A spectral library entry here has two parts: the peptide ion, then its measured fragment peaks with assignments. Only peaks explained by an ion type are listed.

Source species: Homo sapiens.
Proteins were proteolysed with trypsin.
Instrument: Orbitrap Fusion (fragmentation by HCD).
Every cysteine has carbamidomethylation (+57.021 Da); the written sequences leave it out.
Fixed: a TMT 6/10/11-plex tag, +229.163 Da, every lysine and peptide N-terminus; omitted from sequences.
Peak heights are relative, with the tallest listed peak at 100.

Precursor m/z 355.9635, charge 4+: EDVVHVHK
ion 230.17: 100.0 (whole tag)
ion 331.22: 11.9 (a1+)
ion 359.21: 39.4 (b1+)
ion 375.23: 9.5 (y4++)
ion 376.28: 27.2 (y1+)
ion 454.75: 20.5 (b6++)
ion 474.24: 47.4 (b2+)
ion 513.33: 33.6 (y2+)
ion 612.40: 10.7 (y3+)
Estimated confidence: 99%

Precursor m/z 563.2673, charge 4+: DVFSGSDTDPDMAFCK
ion 120.08: 100.0 (imm(F))
ion 230.17: 14.0 (whole tag)
ion 328.11: 5.8 (internal DPD)
ion 344.12: 5.8 (internal PDM)
ion 345.19: 13.3 (b1+)
ion 376.28: 23.8 (y1+)
ion 416.27: 5.8 (a2+)
ion 444.27: 21.8 (b2+)
ion 536.31: 35.4 (y2+)
ion 591.33: 16.1 (b3+)
ion 678.37: 10.1 (b4+)
ion 683.37: 20.1 (y3+)
ion 754.41: 6.4 (y4+)
ion 1135.51: 6.1 (b9-H2O+)
ion 1153.52: 7.7 (b9+)
Estimated confidence: 99%

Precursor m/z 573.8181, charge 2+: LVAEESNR
ion 158.09: 18.5 (y1-NH3+)
ion 175.12: 36.3 (y1+)
ion 230.17: 100.0 (whole tag)
ion 272.14: 12.6 (y2-NH3+)
ion 315.26: 17.9 (a1+)
ion 343.25: 26.7 (b1+)
ion 376.19: 21.6 (y3+)
ion 442.32: 16.7 (b2+)
ion 505.23: 14.1 (y4+)
ion 513.36: 12.8 (b3+)
ion 642.40: 26.5 (b4+)
ion 771.44: 17.0 (b5+)
ion 804.38: 26.3 (y7+)
Estimated confidence: 99%

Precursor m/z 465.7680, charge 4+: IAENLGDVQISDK
ion 187.11: 13.1 (internal DV-CO)
ion 200.14: 4.1 (internal NL-CO)
ion 215.10: 4.8 (internal DV)
ion 228.13: 14.6 (internal NL)
ion 230.17: 43.8 (whole tag)
ion 272.12: 10.2 (internal GDV)
ion 286.14: 8.1 (internal LGD)
ion 315.26: 11.8 (a1+)
ion 343.25: 29.7 (b1+)
ion 376.27: 77.7 (y1+)
ion 386.30: 4.3 (a2+)
ion 400.18: 6.5 (internal NLGD)
ion 401.24: 4.0 (y5-H2O++)
ion 414.29: 49.3 (b2+)
ion 491.30: 51.6 (y2+)
ion 515.34: 9.1 (a3+)
ion 543.33: 62.7 (b3+)
ion 560.32: 8.0 (y3-H2O+)
ion 578.33: 100.0 (y3+)
ion 629.38: 9.5 (a4+)
ion 657.38: 87.5 (b4+)
ion 691.42: 26.2 (y4+)
ion 802.45: 5.3 (y5-NH3+)
ion 810.45: 4.5 (b6-NH3+)
ion 925.48: 25.6 (b7-NH3+)
ion 942.51: 38.9 (b7+)
Estimated confidence: 99%